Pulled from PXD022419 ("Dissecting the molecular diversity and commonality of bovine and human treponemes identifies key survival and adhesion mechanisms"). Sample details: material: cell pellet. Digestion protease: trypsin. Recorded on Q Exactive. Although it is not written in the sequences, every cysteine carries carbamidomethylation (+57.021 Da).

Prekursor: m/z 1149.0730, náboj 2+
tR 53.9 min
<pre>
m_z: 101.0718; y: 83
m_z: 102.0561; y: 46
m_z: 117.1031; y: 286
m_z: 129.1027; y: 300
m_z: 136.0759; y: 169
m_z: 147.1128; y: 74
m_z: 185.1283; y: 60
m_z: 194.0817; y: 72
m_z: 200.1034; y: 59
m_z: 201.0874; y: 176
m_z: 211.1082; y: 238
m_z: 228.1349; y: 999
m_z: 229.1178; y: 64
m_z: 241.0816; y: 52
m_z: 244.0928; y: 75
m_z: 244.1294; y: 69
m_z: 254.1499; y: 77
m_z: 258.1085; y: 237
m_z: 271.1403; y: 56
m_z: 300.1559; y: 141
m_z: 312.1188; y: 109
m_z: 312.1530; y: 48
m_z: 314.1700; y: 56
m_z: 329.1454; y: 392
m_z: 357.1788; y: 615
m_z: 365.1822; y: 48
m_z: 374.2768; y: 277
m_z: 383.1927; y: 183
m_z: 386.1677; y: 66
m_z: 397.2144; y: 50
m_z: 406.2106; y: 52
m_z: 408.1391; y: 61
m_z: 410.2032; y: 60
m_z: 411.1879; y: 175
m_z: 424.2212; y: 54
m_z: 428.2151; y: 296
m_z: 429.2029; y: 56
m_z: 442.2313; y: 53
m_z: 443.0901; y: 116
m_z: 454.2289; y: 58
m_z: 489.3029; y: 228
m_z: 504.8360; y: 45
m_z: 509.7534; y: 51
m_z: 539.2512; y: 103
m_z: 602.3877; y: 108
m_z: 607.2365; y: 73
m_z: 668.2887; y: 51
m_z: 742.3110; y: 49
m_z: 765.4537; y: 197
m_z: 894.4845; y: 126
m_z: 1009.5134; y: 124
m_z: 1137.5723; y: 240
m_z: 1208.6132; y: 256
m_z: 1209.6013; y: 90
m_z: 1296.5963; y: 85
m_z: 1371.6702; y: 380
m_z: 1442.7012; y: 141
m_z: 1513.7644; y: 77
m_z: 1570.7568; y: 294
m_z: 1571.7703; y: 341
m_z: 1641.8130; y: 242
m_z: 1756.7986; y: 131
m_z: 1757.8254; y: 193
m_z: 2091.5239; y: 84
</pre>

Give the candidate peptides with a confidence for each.
VQEALDAGAAYAGADEYIDKVK
Assignment confidence: very high, 99%

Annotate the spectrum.
ion	m/z
Imm-Q	101.0718
Imm-E	102.0561
y1-H2O+	129.1027
Imm-Y	136.0759
y1+	147.1128
int(AL)	185.1283
int(AGA)	200.1034
int(EA)	201.0874
b2-NH3+	211.1082
b2+	228.1349
int(LD)	229.1178
int(DAG)	244.0928
int(DK)	244.1294
int(QE)	258.1085
int(AGAA)	271.1403
int(ALD)	300.1559
int(EAL)	314.1700
int(QEA)	329.1454
b3+	357.1788
y3+	374.2768
int(DEY)	408.1391
b4-H2O+	410.2032
b4-NH3+	411.1879
b4+	428.2151
int(QEAL)	442.2313
y4+	489.3029
y5+	602.3877
y6+	765.4537
y7+	894.4845
y8+	1009.5134
y10+	1137.5723
y11+	1208.6132
y12+	1371.6702
y13+	1442.7012
y14+	1513.7644
y15+	1570.7568
y15+ isotope	1571.7703
y16+	1641.8130

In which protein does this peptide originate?
Large ribosomal subunit protein uL1 (rplA, A0A0B7GTZ5, Treponema phagedenis), residues 80 to 101.

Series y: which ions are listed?
y1, y3, y4, y5, y6, y7, y8, y10, y11, y12, y13, y14, y15 and y16.

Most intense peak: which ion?
The peak at m/z 228.1349 is b2+: the first 2 residues (VQ), charge 1+.

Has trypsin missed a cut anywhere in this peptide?
1: after K20.